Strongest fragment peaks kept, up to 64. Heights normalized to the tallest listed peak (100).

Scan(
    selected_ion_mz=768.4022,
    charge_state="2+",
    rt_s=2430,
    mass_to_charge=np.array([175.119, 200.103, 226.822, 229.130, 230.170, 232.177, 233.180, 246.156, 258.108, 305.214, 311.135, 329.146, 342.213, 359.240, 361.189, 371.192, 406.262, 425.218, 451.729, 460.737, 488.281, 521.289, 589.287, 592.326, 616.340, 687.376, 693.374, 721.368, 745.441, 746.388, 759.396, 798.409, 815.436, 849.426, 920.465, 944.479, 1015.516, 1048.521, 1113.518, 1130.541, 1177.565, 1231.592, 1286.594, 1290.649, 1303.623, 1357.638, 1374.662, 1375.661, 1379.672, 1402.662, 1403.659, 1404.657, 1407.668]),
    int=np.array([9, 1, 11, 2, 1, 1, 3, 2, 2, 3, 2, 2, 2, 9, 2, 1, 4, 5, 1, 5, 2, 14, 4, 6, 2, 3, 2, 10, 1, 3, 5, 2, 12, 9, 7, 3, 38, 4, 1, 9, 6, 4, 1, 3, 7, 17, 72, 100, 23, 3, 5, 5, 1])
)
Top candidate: [+304.2071]-TDAEQAQELAR
Assignment confidence: 99%
Competing matches: n/a
Modified residues: a TMTpro tag on the N-terminus
Elemental formula: C57[13C]7H107N17[15N]2O24
Monoisotopic mass: 1534.7912 Da
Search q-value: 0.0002
Observed mass: 1534.790 Da
Order not shown by the fragments: none
Fragment annotation: 175.119 = y1 | 246.156 = y2 | 359.240 = y3 | 488.281 = y4 | 616.340 = y5 | 687.376 = y6 | 815.436 = y7 | 944.479 = y8 | 1015.516 = y9 | 1130.541 = y10 | 406.262 = b1 | 521.289 = b2 | 592.326 = b3 | 721.368 = b4 | 849.426 = b5 | 920.465 = b6 | 1048.521 = b7 | 1177.565 = b8 | 1290.649 = b9 | 229.130 = y2-NH3 | 342.213 = y3-NH3 | 798.409 = y7-NH3 | 1113.518 = y10-NH3 | 693.374 = a4 | 759.396 = prec-H2O²⁺ | 311.135 = int. AEQ-H2O | 329.146 = int. AEQ | 371.192 = int. QEL | 305.214 = whole tag

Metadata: The digest was prepared with trypsin. MS used: Orbitrap Fusion Lumos.